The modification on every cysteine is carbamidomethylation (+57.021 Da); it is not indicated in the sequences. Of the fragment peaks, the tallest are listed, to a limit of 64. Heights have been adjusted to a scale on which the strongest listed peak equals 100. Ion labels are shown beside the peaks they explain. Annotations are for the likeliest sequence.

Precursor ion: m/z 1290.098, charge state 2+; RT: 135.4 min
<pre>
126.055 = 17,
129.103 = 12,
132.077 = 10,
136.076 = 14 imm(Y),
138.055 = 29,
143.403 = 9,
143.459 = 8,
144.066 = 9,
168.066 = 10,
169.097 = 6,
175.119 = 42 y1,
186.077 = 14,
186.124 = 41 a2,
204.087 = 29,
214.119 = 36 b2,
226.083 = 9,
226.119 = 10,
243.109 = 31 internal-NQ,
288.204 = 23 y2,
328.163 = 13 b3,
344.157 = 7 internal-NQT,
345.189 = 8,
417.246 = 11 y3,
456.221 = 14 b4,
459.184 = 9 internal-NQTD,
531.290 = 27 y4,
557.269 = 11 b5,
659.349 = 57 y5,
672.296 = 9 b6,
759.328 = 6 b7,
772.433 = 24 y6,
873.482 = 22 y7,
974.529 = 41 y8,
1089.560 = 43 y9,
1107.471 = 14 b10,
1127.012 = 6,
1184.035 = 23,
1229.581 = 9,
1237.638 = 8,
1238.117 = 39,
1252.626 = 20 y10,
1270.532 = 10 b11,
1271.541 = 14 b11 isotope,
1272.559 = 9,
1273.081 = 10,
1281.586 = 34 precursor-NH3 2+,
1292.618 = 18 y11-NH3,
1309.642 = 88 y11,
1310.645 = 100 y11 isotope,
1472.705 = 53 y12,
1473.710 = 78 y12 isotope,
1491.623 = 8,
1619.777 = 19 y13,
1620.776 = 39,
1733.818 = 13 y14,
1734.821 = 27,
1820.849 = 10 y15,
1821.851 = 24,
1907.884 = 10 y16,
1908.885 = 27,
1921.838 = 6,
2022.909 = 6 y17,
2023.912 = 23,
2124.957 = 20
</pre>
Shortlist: {"NVNQTDSSNFYGYDTTIQNELR": "99%"}
Mods: none; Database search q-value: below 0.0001; Neutral mass: 2578.181 Da; Residues the ladder does not order: N1-V2

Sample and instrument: Sample origin: Bombyx mori. The sample: extract: HILIC glycopeptide enrichment, trypsin in-solution digest. Protease used: trypsin. Instrument used: Q Exactive HF. Fragmentation used: HCD.